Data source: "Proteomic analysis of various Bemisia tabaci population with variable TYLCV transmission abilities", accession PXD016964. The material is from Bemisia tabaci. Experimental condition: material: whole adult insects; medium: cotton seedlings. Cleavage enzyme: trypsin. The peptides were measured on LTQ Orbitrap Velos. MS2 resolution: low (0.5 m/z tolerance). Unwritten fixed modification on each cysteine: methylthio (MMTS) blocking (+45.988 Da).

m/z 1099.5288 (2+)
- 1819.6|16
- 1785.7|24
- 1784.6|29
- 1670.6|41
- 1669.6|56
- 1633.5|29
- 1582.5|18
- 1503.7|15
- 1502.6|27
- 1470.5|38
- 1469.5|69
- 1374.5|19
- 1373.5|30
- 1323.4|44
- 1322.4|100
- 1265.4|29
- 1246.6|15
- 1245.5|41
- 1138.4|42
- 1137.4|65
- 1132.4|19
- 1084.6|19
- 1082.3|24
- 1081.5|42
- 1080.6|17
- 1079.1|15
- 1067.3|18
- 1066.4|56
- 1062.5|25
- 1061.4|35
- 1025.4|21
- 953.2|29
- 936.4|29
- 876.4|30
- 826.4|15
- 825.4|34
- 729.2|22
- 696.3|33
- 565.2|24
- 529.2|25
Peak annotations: 565.2 -> y5+ | 696.3 -> y6+ | 825.4 -> y7+ | 953.2 -> y8+ | 1066.4 -> y9+ | 1137.4 -> y10+ | 1265.4 -> y11+ | 1322.4 -> y12+ | 1469.5 -> y13+ | 1582.5 -> y14+ | 1669.6 -> y15+ | 1784.6 -> y16+ | 529.2 -> b5+ | 729.2 -> b7+ | 876.4 -> b8+ | 1061.4 -> b10+ | 1132.4 -> b11+ | 1245.5 -> b12+ | 1373.5 -> b13+ | 1502.6 -> b14+ | 1633.5 -> b15+ | 1819.6 -> b17+ | 936.4 -> y8-NH3+ | 826.4 -> y7+ isotope | 1062.5 -> b10+ isotope | 1067.3 -> y9+ isotope | 1138.4 -> y10+ isotope | 1246.6 -> b12+ isotope | 1323.4 -> y12+ isotope | 1374.5 -> b13+ isotope | 1470.5 -> y13+ isotope | 1503.7 -> b14+ isotope | 1670.6 -> y15+ isotope | 1785.7 -> y16+ isotope
Best match: KLGDDSLFGQALQEMGETMK
Reliability: very high
Alternatives: n/a
Modifications: none
Molecular formula: C93H152N24O33S2
Matched intensity: 89%
Backbone bonds with an ion: 13 of 19
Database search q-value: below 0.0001
Source protein: Endophilin-A (BEMITA_LOCUS7145, A0A9P0CA54)
Protein positions: 103-122
Species: Bemisia tabaci